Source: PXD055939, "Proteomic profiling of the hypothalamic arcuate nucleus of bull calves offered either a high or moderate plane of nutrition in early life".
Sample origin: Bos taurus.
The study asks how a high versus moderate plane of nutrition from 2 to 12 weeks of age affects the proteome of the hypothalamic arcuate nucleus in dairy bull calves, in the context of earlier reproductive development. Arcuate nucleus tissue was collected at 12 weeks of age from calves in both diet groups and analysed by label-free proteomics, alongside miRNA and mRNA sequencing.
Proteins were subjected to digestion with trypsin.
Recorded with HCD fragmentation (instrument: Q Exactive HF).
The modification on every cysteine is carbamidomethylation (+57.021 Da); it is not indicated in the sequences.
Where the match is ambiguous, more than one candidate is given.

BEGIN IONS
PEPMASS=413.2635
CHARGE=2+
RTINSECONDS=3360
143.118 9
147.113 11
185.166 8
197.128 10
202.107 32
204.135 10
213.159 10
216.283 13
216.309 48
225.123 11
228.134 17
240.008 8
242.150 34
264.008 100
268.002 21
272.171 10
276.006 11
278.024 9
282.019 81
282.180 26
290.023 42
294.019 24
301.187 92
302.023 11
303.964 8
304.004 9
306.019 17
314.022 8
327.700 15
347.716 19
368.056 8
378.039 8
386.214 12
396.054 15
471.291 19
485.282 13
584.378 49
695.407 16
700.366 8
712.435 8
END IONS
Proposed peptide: IQLGLPGK
Probability correct: 99%
Other contenders: none found
Chemical formula: C38H68N10O10 | Mass error: +0.6 ppm | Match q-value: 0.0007 | Protein match: Solute carrier family 7 member 14 (SLC7A14, A0JNI9) | Location: 546-553 | Species: Bos taurus | Precursor neutral mass: 824.512 Da | Stretches of unproven order: G4-L5
Peak identities:
m/z 301.187: y3
m/z 584.378: y6
m/z 242.150: b2
m/z 471.291: y5
m/z 695.407: y7-NH3
m/z 225.123: b2-NH3
m/z 147.113: y1
m/z 204.135: y2
m/z 712.435: y7